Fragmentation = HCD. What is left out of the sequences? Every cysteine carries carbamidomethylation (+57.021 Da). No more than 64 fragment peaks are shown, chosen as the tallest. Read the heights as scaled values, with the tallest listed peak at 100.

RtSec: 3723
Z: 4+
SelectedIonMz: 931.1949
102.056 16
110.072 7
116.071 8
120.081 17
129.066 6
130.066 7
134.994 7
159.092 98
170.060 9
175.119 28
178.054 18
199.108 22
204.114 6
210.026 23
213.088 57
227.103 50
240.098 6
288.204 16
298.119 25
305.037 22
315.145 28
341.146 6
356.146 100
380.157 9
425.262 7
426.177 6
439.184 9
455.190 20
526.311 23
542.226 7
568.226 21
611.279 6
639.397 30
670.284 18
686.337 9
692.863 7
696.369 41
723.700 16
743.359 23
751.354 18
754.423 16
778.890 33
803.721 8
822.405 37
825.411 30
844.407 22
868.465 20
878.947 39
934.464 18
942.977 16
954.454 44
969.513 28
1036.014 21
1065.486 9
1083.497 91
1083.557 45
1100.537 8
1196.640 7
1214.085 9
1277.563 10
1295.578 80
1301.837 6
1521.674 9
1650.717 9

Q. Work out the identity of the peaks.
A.
175.119  y1 +R
288.204  y2 +L
425.262  y3 +H
526.311  y4 +T
639.397  y5 +L
754.423  y6 +D
868.465  y7 +N
969.513  y8 +T
1083.557  y9 +N
1196.640  y10 +L
692.863  y12^2 +ST
778.890  y14^2 +GD
822.405  y15^2 +S
878.947  y16^2 +L
942.977  y17^2 +Q
1036.014  y18^2 +W
1100.537  y19^2 +E
934.464  y17-NH3^2
356.146  int. EEP
439.184  int. EPDP
542.226  int. PEEW
568.226  int. PDPEE
670.284  int. PEEWQ
102.056  imm E
110.072  imm H
159.092  imm W

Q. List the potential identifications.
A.
1) ADIRIKEEEPDPEEWQLSGDSTLNTNDLTHLR (fairly high, 90%)

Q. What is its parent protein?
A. Transcription factor Sp3 (SP3, Q02447), residues 546 to 577.

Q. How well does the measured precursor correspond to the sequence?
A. The calculated m/z equals 931.2040; accordingly, the error equals -9.7 ppm.

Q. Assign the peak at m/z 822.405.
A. At m/z 822.405 the ion is y15^2, which denotes the last 15 residues (SGDSTLNTNDLTHLR), charge 2+.